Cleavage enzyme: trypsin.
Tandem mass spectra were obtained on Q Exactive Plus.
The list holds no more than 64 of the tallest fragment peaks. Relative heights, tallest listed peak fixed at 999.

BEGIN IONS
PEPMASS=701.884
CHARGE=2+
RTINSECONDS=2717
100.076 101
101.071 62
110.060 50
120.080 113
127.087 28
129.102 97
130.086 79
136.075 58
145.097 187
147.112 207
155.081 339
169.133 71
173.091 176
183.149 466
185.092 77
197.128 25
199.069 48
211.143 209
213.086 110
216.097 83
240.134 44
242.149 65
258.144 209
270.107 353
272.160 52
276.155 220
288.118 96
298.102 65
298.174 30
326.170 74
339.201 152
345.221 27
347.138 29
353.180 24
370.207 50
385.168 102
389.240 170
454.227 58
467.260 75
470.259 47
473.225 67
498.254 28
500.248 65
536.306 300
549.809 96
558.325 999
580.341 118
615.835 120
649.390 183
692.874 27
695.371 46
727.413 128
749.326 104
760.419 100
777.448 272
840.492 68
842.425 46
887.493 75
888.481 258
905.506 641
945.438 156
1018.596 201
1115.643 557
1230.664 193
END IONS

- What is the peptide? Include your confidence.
  ATDPIQQLFLEK
Certainty: 0.99

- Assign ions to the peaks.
  147.112 (y_1); 276.155 (y_2); 389.240 (y_3); 536.306 (y_4); 649.390 (y_5); 777.448 (y_6); 905.506 (y_7); 1018.596 (y_8); 1115.643 (y_9); 558.325 (y_9²⁺); 1230.664 (y_10); 615.835 (y_10²⁺); 173.091 (b_2); 288.118 (b_3); 385.168 (b_4); 498.254 (b_5); 129.102 (y_1-H2O); 130.086 (y_1-NH3); 258.144 (y_2-H2O); 760.419 (y_6-NH3); 887.493 (y_7-H2O); 888.481 (y_7-NH3); 549.809 (y_9-NH3²⁺); 155.081 (b_2-H2O); 270.107 (b_3-H2O); 145.097 (a_2); 470.259 (a_5); 692.874 (prec-H2O²⁺); 183.149 (PI-CO internal); 185.092 (DP-CO internal); 211.143 (PI internal); 213.086 (DP internal); 242.149 (IQ internal); 326.170 (DPI internal); 339.201 (PIQ internal); 370.207 (IQQ internal); 454.227 (DPIQ internal); 467.260 (PIQQ internal); 580.341 (PIQQL internal); 727.413 (PIQQLF internal); 101.071 (immonium Q); 120.080 (immonium F)